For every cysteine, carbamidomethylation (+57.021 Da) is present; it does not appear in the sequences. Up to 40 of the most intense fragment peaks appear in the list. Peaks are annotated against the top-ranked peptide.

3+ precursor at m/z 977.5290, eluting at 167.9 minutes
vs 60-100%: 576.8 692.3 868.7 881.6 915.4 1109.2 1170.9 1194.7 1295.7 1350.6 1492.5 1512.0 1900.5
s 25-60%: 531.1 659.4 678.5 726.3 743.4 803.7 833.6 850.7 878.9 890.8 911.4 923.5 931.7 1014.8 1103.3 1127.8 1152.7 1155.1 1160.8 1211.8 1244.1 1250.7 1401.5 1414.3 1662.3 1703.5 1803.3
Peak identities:
b_26++ 1350.6
y_8+ or y_18++ 915.4
y_25++ 1295.7
b_8+ 868.7
y_5+ 531.1
y_6+ 659.4
y_13+ or y_27++ 1401.5
b_6-H2O+ 678.5
b_22-H2O++ 1127.8
Call: QIVEILTAYASAVGIGTTQVQQQEGLGR (prob. 90%)
Mods: none | Molecular formula: C127H212N36O43 | Error: +4.9 ppm | Matched intensity: 25% | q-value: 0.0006 | Protein match: MICOS complex subunit MIC60 (IMMT, F1MXX0) | Protein positions: 720-747 | Measured neutral mass: 2929.565 Da | Residues the ladder does not order: Q1-V3, E4-A8, Y9-Q22, E24-L26, G27-R28

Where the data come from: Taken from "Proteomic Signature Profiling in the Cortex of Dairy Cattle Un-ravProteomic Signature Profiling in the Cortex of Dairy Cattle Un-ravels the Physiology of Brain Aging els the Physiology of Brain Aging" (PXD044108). Sample: Bos taurus. Conditions of this sample: material: brain cortex; health: healthy; treatment: aged (16-24 years). Proteins were subjected to digestion with trypsin. Fragment spectra were generated by CID and measured on LTQ Orbitrap. Fragment tolerance: 0.5 m/z.